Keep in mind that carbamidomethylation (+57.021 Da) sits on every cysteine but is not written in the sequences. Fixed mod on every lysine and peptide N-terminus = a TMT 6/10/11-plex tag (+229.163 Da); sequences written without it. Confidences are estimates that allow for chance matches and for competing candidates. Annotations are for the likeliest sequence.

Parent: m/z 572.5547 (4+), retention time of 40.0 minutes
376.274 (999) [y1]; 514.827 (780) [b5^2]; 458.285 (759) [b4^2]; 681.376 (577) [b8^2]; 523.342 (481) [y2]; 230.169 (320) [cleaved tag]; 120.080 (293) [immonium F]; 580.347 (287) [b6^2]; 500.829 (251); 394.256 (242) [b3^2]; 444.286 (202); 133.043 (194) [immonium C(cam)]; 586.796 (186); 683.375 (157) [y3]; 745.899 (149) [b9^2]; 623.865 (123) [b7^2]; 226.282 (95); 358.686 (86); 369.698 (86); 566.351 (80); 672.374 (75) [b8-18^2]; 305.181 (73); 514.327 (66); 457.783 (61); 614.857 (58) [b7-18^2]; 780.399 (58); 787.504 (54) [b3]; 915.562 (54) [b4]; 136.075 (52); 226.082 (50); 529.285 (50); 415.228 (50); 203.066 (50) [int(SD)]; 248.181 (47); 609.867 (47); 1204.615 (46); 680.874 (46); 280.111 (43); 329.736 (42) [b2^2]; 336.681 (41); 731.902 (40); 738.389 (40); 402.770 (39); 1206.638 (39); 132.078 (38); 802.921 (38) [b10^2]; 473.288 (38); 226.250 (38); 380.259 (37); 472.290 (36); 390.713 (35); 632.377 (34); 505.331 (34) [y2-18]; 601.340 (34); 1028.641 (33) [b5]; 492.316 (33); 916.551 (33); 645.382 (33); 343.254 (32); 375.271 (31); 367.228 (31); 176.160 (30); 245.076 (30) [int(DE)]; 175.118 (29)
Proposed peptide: KAEQLMSDENCFK
Confidence: confident
Other candidates: nothing close
Error: -2.6 ppm
Share of listed intensity explained: 71%
Backbone bonds with an ion: 11 of 12

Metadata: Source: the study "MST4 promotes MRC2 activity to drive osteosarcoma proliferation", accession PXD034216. Source organism: Homo sapiens. Sample details: strain: SaOS-2; material: osteosarcoma cells; tmt mix: MST4 overexpression and empty vector control, three replicates each. Proteolysis was carried out with trypsin. How were the spectra acquired? On Orbitrap Fusion, using HCD.